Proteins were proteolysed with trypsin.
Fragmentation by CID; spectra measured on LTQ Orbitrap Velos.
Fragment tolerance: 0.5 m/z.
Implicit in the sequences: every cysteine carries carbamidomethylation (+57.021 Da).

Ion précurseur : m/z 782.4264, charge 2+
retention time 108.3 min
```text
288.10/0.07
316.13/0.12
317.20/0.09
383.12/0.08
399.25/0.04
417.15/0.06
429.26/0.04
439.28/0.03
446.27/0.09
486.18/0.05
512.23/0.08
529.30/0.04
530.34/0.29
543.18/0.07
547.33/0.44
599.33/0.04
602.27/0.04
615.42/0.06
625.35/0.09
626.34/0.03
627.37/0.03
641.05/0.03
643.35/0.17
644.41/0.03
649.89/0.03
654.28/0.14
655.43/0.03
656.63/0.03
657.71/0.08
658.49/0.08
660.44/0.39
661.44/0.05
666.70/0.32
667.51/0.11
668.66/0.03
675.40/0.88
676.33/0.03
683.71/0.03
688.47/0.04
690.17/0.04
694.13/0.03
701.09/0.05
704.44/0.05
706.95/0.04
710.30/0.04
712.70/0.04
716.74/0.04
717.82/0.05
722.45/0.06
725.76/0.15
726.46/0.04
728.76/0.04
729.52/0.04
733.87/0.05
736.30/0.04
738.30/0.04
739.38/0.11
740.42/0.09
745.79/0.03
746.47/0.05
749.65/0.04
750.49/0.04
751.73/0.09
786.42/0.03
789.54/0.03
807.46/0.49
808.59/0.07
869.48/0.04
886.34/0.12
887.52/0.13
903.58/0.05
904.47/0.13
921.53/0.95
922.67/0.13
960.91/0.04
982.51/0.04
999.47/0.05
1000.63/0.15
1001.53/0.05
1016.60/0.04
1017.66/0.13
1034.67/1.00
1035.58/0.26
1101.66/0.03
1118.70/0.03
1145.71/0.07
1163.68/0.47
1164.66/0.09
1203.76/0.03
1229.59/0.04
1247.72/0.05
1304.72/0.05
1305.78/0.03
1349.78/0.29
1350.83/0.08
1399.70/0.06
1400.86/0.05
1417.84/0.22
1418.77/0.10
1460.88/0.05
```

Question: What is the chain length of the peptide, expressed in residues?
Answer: The peptide is 13 residues long.

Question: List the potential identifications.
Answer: ITWELNFLTEGIK
Probability: 0.99

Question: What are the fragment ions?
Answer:
m/z 383.12: b3-H2O
m/z 429.26: y4-NH3
m/z 446.27: y4
m/z 512.23: b4-H2O
m/z 529.30: y5-H2O
m/z 530.34: b4
m/z 547.33: y5
m/z 615.42: a5
m/z 625.35: b5-H2O
m/z 626.34: b5-H2O 13C
m/z 643.35: b5
m/z 644.41: b5 13C
m/z 660.44: y6
m/z 661.44: y6 13C
m/z 675.40: y11^2
m/z 739.38: b6-H2O
m/z 789.54: y7-H2O
m/z 807.46: y7
m/z 808.59: y7 13C
m/z 887.52: b7-NH3
m/z 903.58: y8-H2O
m/z 904.47: b7
m/z 921.53: y8
m/z 922.67: y8 13C
m/z 999.47: b8-H2O
m/z 1000.63: b8-NH3
m/z 1001.53: b8-NH3 13C
m/z 1016.60: y9-H2O
m/z 1017.66: b8
m/z 1034.67: y9
m/z 1035.58: y9 13C
m/z 1101.66: b9-NH3
m/z 1118.70: b9
m/z 1145.71: y10-H2O
m/z 1163.68: y10
m/z 1164.66: y10 13C
m/z 1229.59: b10-H2O
m/z 1247.72: b10
m/z 1304.72: b11
m/z 1305.78: b11 13C
m/z 1349.78: y11
m/z 1350.83: y11 13C
m/z 1399.70: b12-H2O
m/z 1417.84: b12
m/z 1418.77: b12 13C